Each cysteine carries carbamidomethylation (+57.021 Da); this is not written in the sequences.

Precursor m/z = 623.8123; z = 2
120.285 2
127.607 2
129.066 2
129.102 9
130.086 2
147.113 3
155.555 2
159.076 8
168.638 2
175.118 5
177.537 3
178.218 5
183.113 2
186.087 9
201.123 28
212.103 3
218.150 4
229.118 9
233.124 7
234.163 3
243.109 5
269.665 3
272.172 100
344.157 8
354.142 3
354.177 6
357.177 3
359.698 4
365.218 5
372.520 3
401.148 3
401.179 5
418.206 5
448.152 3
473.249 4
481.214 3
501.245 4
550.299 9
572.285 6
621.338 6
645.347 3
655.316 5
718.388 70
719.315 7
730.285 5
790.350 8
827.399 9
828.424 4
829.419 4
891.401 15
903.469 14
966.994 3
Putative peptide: TGGQGQPAGGAFAK (0.99)
Mods: none
Formula: C53H83N17O18
Calculated monoisotopic mass: 1245.6102 Da
Error: -0.1 ppm
Matched intensity: 45%
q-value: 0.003
Protein: Hypothetical lipoprotein (Fjoh_0248, A5FND4)
Position in protein: 45-58
Taxon: Flavobacterium johnsoniae
Precursor neutral mass: 1245.610 Da
Termini: one end was not made by the enzyme
Order taken from the database: T1-G2, G3-Q4, G9-A11
Peak annotations: y8 (718.39), y2-NH3 (201.12), y10 (903.47), y6 (550.30), y1-H2O (129.10), internal AGG (186.09), b2 (159.08), b4 (344.16), y7 (621.34), internal GQPA (354.18), b5 (401.18), internal GGQ (243.11), y3 (365.22), y9-NH3 (829.42), y8++ (359.70), y2 (218.15), internal PAGGAF (501.25), y1 (147.11), y1-NH3 (130.09)

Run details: The specimen is from Flavobacterium johnsoniae UW101. Sample details: strain: UW101; extract: SDS-PAGE gel bands, trypsin digest. The proteins underwent trypsin digestion. Instrument used: Orbitrap Fusion Lumos.